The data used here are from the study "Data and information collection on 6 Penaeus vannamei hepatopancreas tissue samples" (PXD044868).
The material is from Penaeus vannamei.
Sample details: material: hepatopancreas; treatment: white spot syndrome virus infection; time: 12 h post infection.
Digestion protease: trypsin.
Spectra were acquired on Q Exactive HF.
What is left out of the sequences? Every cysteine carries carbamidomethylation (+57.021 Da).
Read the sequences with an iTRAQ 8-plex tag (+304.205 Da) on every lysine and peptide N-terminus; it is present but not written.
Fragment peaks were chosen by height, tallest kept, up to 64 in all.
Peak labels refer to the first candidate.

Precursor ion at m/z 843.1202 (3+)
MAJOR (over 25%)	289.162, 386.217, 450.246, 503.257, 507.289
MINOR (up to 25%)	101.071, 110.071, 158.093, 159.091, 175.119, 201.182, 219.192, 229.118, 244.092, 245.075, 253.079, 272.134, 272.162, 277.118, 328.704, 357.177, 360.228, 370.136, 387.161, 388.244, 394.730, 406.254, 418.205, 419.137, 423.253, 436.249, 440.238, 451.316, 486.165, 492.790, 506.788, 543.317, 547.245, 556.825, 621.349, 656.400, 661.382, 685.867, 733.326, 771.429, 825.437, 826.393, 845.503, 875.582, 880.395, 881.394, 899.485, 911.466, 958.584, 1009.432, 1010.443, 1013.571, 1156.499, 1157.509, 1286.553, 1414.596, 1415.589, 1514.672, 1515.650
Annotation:
Q immonium	101.071
H immonium	110.071
y1-NH3	158.093
y1	175.119
b2++	272.162
b2	543.317
Sequences that fit: {"HTGQALLGRLCRHDQSAFR": "40%", "QDIIAILGMDELSEEDK": "10%"}
Neutral mass: 2526.339 Da